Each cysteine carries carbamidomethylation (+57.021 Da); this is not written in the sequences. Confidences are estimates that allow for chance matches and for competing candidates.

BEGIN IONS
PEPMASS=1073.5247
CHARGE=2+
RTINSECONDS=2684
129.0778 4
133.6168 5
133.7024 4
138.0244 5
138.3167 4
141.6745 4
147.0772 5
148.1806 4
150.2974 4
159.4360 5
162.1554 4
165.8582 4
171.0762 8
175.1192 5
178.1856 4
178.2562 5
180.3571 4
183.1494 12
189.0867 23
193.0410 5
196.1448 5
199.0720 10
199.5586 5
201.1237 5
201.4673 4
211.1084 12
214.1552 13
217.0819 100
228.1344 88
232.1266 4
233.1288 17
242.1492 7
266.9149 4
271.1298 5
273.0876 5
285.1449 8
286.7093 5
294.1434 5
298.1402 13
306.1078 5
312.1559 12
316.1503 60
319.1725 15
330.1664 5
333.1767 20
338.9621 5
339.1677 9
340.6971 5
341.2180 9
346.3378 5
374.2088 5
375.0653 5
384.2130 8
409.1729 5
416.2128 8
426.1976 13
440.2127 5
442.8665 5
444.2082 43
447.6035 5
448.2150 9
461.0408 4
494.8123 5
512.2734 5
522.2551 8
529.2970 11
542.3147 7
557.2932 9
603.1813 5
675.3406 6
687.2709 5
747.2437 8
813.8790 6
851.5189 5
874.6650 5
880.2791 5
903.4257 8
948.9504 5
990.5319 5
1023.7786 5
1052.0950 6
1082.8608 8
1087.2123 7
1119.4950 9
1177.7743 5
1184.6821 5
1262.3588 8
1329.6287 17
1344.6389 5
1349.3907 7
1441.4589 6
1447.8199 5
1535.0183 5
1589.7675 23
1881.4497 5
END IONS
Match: SEVQIPYPLSENNQVQ[Deamidated]SGR
Reliability: good, 95%
Monoisotopic mass: 2145.0338 Da; Precursor mass error: +0.5 ppm; Matched intensity: 44%; Observed mass: 2145.035 Da; Residues the ladder does not order: S1-E2, P6-Y7, P8-L9, S10-E11, Q14-V15, S17-G18
Fragment annotation: y1 at 175.1192 | y3 at 319.1725 | y4 at 448.2150 | y6 at 675.3406 | y8 at 903.4257 | y10 at 1119.4950 | y12 at 1329.6287 | y14 at 1589.7675 | b2 at 217.0819 | b3 at 316.1503 | b4 at 444.2082 | b5 at 557.2932 | b2-H2O at 199.0720 | b3-H2O at 298.1402 | b4-H2O at 426.1976 | a2 at 189.0867 | a4 at 416.2128 | a5 at 529.2970 | internal-LSE-H2O at 312.1559 | internal-LSE at 330.1664 | internal-VQI at 341.2180 | internal-IPY at 374.2088

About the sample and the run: Sample: Homo sapiens. Sample conditions: clinical group: histologically normal; time: fetal; material: testis; extract: basic reversed-phase peptide fractionation; method: basic reversed-phase fractionation, LTQ Orbitrap Elite; fraction: 13. The protease here was trypsin. Fragmentation mode: HCD.